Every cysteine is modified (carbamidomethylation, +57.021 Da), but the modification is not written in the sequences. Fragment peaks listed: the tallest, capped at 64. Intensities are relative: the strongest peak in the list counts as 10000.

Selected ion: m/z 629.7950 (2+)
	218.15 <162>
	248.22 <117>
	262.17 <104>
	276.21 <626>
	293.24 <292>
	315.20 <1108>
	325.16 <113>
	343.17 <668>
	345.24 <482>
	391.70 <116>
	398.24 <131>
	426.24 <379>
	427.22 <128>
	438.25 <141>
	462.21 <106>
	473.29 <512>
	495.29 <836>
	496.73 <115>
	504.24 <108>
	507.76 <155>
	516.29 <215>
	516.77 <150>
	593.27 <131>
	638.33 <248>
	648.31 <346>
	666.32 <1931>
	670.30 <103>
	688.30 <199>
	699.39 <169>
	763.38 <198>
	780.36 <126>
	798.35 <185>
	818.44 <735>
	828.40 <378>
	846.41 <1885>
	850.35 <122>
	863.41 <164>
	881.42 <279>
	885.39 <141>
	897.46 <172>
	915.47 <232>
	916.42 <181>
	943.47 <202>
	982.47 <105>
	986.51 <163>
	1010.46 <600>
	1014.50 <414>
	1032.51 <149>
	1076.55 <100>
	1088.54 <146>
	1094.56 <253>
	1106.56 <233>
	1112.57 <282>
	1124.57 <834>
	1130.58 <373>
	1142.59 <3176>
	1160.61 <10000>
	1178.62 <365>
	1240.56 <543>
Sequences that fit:
* EGRPPEPT(+79.97)PAK: high
Molecular formula: C51H84N15O20P | Share of listed intensity explained: 30% | Bond coverage: 5 of 10 | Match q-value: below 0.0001 | Source protein: Serine/arginine repetitive matrix protein 2 (SRRM2, Q9UQ35) | Protein positions: 2592-2602 | Measured neutral mass: 1257.575 Da
Fragment assignments:
218.15,y2
315.20,y3
325.16,b3-H2O
343.17,b3
398.24,y4-H3PO4
495.29,y5-H3PO4
507.76,b10-H3PO4^2+
516.29,y10-H3PO4^2+
593.27,y5
638.33,a6
648.31,b6-H2O
666.32,b6
763.38,b7
818.44,y8-H3PO4
846.41,b8-H3PO4
916.42,y8
943.47,b9-H3PO4
1014.50,b10-H3PO4

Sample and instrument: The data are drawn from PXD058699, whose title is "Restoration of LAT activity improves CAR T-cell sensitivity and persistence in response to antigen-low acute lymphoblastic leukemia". Species of origin: Homo sapiens. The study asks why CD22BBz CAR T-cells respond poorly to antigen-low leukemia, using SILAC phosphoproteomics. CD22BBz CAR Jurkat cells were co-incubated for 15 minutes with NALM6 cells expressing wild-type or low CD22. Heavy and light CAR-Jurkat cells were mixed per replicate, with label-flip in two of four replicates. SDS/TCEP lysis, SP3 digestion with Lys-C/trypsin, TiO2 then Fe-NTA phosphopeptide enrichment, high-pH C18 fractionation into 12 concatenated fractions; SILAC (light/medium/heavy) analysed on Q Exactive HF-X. The peptides result from digestion with trypsin. The data come from Q Exactive HF-X. Fragment m/z values are singly charged equivalents where a charge could be assigned, and as recorded otherwise.